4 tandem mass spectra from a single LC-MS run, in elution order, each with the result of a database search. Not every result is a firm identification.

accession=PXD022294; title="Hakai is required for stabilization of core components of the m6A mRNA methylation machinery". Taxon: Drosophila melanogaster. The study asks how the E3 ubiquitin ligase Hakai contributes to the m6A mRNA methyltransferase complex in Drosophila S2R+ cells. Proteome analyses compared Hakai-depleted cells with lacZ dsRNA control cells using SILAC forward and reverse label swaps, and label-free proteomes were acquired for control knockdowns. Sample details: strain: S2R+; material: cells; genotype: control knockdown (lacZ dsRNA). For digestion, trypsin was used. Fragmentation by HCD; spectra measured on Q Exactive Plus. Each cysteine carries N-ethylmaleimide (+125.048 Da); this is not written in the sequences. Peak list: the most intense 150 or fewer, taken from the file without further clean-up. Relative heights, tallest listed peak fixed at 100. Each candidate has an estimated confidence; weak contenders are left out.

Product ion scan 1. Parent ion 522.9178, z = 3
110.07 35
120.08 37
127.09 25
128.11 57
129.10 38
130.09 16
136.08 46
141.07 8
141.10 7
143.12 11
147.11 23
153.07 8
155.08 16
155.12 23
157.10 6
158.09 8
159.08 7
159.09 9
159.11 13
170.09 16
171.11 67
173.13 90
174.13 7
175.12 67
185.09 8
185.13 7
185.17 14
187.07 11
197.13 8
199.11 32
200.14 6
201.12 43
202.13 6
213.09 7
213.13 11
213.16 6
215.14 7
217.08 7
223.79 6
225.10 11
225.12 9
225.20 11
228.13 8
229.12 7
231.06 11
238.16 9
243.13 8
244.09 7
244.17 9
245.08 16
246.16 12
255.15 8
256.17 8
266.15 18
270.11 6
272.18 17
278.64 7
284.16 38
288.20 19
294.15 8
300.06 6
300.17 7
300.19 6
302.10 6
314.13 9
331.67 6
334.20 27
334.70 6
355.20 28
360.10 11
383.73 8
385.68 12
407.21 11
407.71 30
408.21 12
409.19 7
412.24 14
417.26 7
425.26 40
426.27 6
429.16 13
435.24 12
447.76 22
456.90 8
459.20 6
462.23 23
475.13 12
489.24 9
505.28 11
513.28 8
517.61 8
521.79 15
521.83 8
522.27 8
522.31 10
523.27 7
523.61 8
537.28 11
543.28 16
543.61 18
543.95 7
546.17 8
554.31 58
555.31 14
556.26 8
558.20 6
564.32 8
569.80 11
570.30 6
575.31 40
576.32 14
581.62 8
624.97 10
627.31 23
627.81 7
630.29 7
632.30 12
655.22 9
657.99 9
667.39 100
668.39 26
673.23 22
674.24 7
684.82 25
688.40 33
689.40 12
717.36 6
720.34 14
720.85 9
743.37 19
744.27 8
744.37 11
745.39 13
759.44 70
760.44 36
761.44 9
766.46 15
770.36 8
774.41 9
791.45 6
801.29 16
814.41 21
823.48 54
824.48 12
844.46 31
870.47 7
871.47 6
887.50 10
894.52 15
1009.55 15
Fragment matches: imm H at 110.07; y1-NH3 at 158.09; a2 at 171.11; y1 at 175.12; b2 at 199.11; y3^2 at 213.13; int. AGV at 228.13; int. DAG at 244.09; y2 at 288.20; int. ADD at 302.10; b3 at 314.13; y5^2 at 334.20; y5^2 M+1 at 334.70; int. DDE at 360.10; y6^2 at 383.73; y7^2 at 412.24; y3 at 425.26; y3 M+1 at 426.27; b4 at 429.16; y8^2 at 447.76; int. DDED at 475.13; y9^2 at 505.28; y4-NH3 at 537.28; y4 at 554.31; y4 M+1 at 555.31; b5 at 558.20; y10^2 at 569.80; y10^2 M+1 at 570.30; y11^2 at 627.31; y11^2 M+1 at 627.81; b6-H2O at 655.22; y5 at 667.39; y5 M+1 at 668.39; b6 at 673.23; b6 M+1 at 674.24; y12^2 at 684.82; y13^2 at 720.34; y13^2 M+1 at 720.85; b7 at 744.27; y6 at 766.46; b8 at 801.29; y7 at 823.48; y7 M+1 at 824.48; y8 at 894.52; y9 at 1009.55
Sequence: [Delta:H(2)C(2)]-TADDEDAGVLEHLR - 0.85
Precursor error: -0.4 ppm | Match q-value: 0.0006 | Source protein: Exportin-2 (Cse1, Q9XZU1)

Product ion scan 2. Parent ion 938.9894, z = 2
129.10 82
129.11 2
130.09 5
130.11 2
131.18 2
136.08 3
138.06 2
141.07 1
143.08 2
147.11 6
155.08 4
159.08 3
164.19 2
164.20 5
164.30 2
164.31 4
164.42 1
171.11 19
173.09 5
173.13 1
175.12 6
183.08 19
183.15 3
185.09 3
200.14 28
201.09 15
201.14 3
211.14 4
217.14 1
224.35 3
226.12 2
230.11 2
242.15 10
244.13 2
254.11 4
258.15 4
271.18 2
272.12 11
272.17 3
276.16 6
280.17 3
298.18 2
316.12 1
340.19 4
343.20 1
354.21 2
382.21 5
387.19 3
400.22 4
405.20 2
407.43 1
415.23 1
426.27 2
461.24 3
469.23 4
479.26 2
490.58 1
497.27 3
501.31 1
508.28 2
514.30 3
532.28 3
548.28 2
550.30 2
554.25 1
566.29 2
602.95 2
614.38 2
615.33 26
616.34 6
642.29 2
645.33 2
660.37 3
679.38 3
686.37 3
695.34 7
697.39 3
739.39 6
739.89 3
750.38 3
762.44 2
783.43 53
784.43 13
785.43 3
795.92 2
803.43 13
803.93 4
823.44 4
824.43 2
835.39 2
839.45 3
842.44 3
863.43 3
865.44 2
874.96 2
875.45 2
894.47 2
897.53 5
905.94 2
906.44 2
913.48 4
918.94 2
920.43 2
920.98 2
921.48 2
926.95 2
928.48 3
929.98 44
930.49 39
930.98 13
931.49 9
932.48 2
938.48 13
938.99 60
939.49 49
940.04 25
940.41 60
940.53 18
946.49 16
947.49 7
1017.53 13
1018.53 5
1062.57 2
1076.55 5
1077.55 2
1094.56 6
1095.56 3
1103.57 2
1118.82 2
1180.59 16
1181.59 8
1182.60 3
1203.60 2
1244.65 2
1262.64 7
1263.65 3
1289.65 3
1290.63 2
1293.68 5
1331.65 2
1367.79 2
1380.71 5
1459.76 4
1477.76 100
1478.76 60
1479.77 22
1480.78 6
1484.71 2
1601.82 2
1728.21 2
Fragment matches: y1-H2O at 129.10; y1-NH3 at 130.09; y1-H2O M+1 at 130.11; imm Y at 136.08; int. AA at 143.08; y1 at 147.11; a2 at 173.09; b2-H2O at 183.08; int. PL-CO at 183.15; int. PS at 185.09; int. AK at 200.14; b2 at 201.09; int. AK M+1 at 201.14; int. PL at 211.14; a3 at 244.13; b3-H2O at 254.11; y2-H2O at 258.15; int. AAK at 271.18; b3 at 272.12; y2 at 276.16; int. PSL-H2O at 280.17; int. PSL at 298.18; int. PLE at 340.19; b4-H2O at 382.21; y3-H2O at 387.19; b4 at 400.22; y3 at 405.20; int. KPSL at 426.27; int. PSLY at 461.24; int. PLEE at 469.23; b5-H2O at 479.26; b5 at 497.27; int. PAPLE at 508.28; int. PSLYA at 532.28; b6-H2O at 566.29; y5 at 615.33; y5 M+1 at 616.34; b7-H2O at 679.38; y6 at 686.37; int. PSLYAY at 695.34; b7 at 697.39; y13^2 at 739.39; y13^2 M+1 at 739.89; y7 at 783.43; y7 M+1 at 784.43; y7 M+2 at 785.43; y14^2 at 803.43; y14^2 M+1 at 803.93; b8-H2O at 842.44; b9-H2O at 913.48; y8-H2O at 928.48; precursor-H2O^2 at 929.98; precursor-H2O^2 M+1 at 930.49; precursor-H2O^2 M+2 at 930.98; precursor-H2O^2 M+3 at 931.49; precursor^2 at 938.99; precursor^2 M+1 at 939.49; y8 at 946.49; y8 M+1 at 947.49; y9 at 1017.53; y9 M+1 at 1018.53; b10-H2O at 1076.55; b10-H2O M+1 at 1077.55; b10 at 1094.56; b10 M+1 at 1095.56; y10 at 1180.59; y10 M+1 at 1181.59; y10 M+2 at 1182.60; b12 at 1262.64; b12 M+1 at 1263.65; y11 at 1293.68; y12 at 1380.71; y13-H2O at 1459.76; y13 at 1477.76; y13 M+1 at 1478.76; y13 M+2 at 1479.77; y13 M+3 at 1480.78; b15 at 1601.82
Sequence: [Acetyl]-SAAKPSLYAYPAPLEEK - 0.80

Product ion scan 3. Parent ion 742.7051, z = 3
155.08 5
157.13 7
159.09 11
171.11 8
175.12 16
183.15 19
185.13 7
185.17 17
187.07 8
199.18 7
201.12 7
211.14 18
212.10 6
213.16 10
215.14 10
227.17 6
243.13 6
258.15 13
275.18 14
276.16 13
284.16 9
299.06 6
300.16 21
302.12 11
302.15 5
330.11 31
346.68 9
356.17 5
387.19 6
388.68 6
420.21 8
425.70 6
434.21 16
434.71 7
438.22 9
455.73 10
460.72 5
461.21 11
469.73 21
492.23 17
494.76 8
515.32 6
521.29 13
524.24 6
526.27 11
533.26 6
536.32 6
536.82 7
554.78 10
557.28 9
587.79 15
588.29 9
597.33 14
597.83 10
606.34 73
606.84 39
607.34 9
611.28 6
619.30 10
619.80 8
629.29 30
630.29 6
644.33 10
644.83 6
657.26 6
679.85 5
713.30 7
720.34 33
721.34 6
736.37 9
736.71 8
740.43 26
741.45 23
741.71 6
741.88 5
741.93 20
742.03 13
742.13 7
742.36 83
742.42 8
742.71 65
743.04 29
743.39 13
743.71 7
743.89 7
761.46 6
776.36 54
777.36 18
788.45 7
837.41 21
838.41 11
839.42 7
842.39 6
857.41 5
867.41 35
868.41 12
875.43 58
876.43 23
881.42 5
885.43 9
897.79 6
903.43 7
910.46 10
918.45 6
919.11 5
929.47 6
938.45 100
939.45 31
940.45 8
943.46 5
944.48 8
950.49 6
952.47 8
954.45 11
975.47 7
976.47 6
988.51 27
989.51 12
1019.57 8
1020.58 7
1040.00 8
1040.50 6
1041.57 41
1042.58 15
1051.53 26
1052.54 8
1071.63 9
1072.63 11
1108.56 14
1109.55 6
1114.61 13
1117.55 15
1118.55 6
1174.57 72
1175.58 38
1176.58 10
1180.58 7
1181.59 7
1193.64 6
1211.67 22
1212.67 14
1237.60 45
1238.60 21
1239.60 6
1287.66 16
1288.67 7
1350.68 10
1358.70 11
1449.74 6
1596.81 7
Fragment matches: int. AL-CO at 157.13; int. LG at 171.11; int. AL at 185.13; int. IV-CO at 185.17; int. GE at 187.07; int. IV at 213.16; int. EI-CO at 215.14; int. EI at 243.13; y2-H2O at 258.15; y2 at 276.16; int. LGE at 300.16; y3-H2O at 387.19; y6^2 at 388.68; b7-NH3^2 at 425.70; b7^2 at 434.21; b7^2 M+1 at 434.71; y7^2 at 438.22; b8-H2O^2 at 460.72; b8-NH3^2 at 461.21; b8^2 at 469.73; y4 at 492.23; y8^2 at 494.76; b9^2 at 526.27; b10^2 at 554.78; b5 at 557.28; y10^2 at 587.79; y10^2 M+1 at 588.29; y5-H2O at 611.28; b11^2 at 619.30; b11^2 M+1 at 619.80; y5 at 629.29; y5 M+1 at 630.29; y11^2 at 644.33; y11^2 M+1 at 644.83; y12^2 at 679.85; b6 at 720.34; b6 M+1 at 721.34; precursor-H2O^3 at 736.37; precursor-H2O^3 M+1 at 736.71; y6 at 776.36; y6 M+1 at 777.36; a7 at 839.42; y7-H2O at 857.41; b7 at 867.41; b7 M+1 at 868.41; y7 at 875.43; y7 M+1 at 876.43; a8 at 910.46; b8 at 938.45; b8 M+1 at 939.45; b8 M+2 at 940.45; b17^2 at 975.47; y8 at 988.51; y8 M+1 at 989.51; b18^2 at 1040.00; b18^2 M+1 at 1040.50; b9 at 1051.53; b9 M+1 at 1052.54; b10 at 1108.56; y9 at 1117.55; y9 M+1 at 1118.55; y10 at 1174.57; y10 M+1 at 1175.58; y10 M+2 at 1176.58; b11 at 1237.60; b11 M+1 at 1238.60; b11 M+2 at 1239.60; y11 at 1287.66; y11 M+1 at 1288.67; b12 at 1350.68; y12 at 1358.70; b13 at 1449.74; b14 at 1596.81
Sequence: ARQNSYFALGEIVFHSEEK at M+1 - 0.99
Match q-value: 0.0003

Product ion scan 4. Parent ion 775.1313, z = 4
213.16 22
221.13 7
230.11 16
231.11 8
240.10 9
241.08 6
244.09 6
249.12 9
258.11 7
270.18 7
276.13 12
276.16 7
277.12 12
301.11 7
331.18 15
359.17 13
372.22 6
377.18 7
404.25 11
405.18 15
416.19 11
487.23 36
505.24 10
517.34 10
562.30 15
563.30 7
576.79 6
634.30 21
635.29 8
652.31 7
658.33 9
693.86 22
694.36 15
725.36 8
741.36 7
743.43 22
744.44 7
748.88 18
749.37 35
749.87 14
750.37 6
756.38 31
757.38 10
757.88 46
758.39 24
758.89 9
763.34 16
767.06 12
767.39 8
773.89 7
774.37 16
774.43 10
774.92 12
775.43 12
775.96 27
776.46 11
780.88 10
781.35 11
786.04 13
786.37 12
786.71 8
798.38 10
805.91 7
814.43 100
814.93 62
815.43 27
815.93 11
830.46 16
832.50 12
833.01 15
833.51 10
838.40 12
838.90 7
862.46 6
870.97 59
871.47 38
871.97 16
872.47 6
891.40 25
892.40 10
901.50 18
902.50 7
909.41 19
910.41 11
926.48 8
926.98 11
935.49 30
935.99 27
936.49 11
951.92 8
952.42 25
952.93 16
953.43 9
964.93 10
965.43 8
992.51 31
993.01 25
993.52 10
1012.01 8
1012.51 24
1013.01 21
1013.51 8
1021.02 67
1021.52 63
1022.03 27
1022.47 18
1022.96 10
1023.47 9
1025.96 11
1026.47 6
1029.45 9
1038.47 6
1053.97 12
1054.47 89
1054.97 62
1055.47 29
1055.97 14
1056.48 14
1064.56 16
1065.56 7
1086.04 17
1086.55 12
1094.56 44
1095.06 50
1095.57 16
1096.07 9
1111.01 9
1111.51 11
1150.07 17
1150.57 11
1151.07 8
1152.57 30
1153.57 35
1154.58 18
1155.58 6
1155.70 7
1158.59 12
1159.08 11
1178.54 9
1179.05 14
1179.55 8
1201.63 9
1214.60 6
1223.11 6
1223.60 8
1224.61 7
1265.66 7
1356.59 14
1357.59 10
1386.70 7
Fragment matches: int. TF-CO at 221.13; b3 at 230.11; int. TF-H2O at 231.11; int. EQ-H2O at 240.10; int. NE at 244.09; int. TF at 249.12; int. EQ at 258.11; int. QF at 276.13; y2 at 276.16; int. FE at 277.12; int. GNE at 301.11; b4-H2O at 359.17; y6^2 at 372.22; b4 at 377.18; y3 at 404.25; int. FEQ at 405.18; b5-H2O at 416.19; b6-H2O at 487.23; b6 at 505.24; y4 at 517.34; b7-H2O at 634.30; b7 at 652.31; y11^2 at 658.33; y12^2 at 693.86; y12^2 M+1 at 694.36; y6 at 743.43; y6 M+1 at 744.44; y13-H2O^2 at 748.88; y13-NH3^2 at 749.37; y13-NH3^2 M+1 at 749.87; y13-NH3^2 M+2 at 750.37; y13^2 at 757.88; y13^2 M+1 at 758.39; y13^2 M+2 at 758.89; b8-H2O at 763.34; b8 at 781.35; y14-NH3^2 at 805.91; y14^2 at 814.43; y14^2 M+1 at 814.93; y14^2 M+2 at 815.43; y14^2 M+3 at 815.93; y7 at 830.46; y15-NH3^2 at 862.46; y15^2 at 870.97; y15^2 M+1 at 871.47; y15^2 M+2 at 871.97; y15^2 M+3 at 872.47; b9-H2O at 891.40; b9-H2O M+1 at 892.40; y8 at 901.50; y8 M+1 at 902.50; b9 at 909.41; b9 M+1 at 910.41; y16-H2O^2 at 926.48; y16-NH3^2 at 926.98; y16^2 at 935.49; y16^2 M+1 at 935.99; y16^2 M+2 at 936.49; y17^2 at 992.51; y17^2 M+1 at 993.01; y17^2 M+2 at 993.52; y18-H2O^2 at 1012.01; y18-NH3^2 at 1012.51; y18-NH3^2 M+1 at 1013.01; y18-NH3^2 M+2 at 1013.51; y18^2 at 1021.02; y18^2 M+1 at 1021.52; y18^2 M+2 at 1022.03; b10-H2O at 1038.47; y9 at 1064.56; y9 M+1 at 1065.56; y19-NH3^2 at 1086.04; y19-NH3^2 M+1 at 1086.55; y19^2 at 1094.56; y19^2 M+1 at 1095.06; y20-NH3^2 at 1150.07; y20-NH3^2 M+1 at 1150.57; y20-NH3^2 M+2 at 1151.07; y20^2 at 1158.59; y20^2 M+1 at 1159.08; y10 at 1201.63; y21-NH3^2 at 1214.60; y21^2 at 1223.11; y21^2 M+1 at 1223.60; b13 at 1356.59; b13 M+1 at 1357.59; y12 at 1386.70
Sequence: AGTFGAFEQFGNELLQANHYASPEIKEK at M+1 - 0.99
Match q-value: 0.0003 | Source protein: Spectrin alpha chain (alpha-Spec, P13395)